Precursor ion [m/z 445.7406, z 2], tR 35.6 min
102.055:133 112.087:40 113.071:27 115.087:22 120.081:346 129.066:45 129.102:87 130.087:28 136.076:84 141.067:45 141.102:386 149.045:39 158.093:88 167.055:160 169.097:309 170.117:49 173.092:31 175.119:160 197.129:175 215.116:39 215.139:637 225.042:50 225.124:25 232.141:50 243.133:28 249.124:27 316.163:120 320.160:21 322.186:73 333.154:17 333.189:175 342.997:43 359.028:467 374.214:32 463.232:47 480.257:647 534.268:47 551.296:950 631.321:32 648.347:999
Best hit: ELPAFTGR
Assignment confidence: 99%
Formula: C40H63N11O12 | Precursor mass error: +1.0 ppm | Share of listed intensity explained: 78% | Bonds covered: 6 of 7 | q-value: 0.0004 | Residues whose order the peaks leave open: E1-L2
Matched peaks: 102.055 a_1, 112.087 R-NH3 immonium, 120.081 F immonium, 141.102 int. PA-CO, 158.093 y_1-NH3, 169.097 int. PA, 175.119 y_1, 215.116 y_2-NH3, 215.139 a_2, 225.124 b_2-H2O, 232.141 y_2, 243.133 b_2, 249.124 int. FT, 316.163 y_3-NH3, 320.160 int. AFT, 333.189 y_3, 463.232 y_4-NH3, 480.257 y_4, 534.268 y_5-NH3, 551.296 y_5, 631.321 y_6-NH3, 648.347 y_6

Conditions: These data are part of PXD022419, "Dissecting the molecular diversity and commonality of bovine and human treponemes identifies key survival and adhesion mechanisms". Sample conditions: organism: Treponema pedis; material: cell pellet. Protease for the digest: trypsin. The instrument used was Q Exactive.